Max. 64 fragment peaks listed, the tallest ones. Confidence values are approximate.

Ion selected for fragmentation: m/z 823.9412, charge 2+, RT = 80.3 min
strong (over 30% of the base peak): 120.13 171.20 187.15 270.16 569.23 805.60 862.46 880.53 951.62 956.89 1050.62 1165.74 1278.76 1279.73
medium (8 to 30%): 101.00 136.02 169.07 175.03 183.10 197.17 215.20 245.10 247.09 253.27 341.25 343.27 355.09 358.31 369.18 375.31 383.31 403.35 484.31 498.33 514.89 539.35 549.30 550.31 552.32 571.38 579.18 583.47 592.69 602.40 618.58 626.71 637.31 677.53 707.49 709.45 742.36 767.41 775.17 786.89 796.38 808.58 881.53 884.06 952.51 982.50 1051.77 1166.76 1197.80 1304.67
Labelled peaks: 136.02 imm Y, 171.20 b2, 175.03 y1, 270.16 b3, 341.25 a4, 369.18 b4, 552.32 y5-NH3, 569.23 y5, 583.47 y11 2+, 767.41 b8, 880.53 y8, 881.53 y8 isotope, 951.62 y9, 952.51 y9 isotope, 1050.62 y10, 1051.77 y10 isotope, 1165.74 y11, 1166.76 y11 isotope, 1278.76 y12, 1279.73 y12 isotope
Suggested sequence: GLVVLDVAPVDYSGSR
Probability: 99%
Molecular formula: C73H119N19O24
Intensity explained: 43%
Cleavages seen: 9 of 15
Observed mass: 1645.868 Da

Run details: Sampled organism(s): Toxoplasma gondii. Proteolytic enzyme: trypsin. Acquisition was done on Orbitrap Eclipse. Fragment m/z values are accurate only to about 0.5.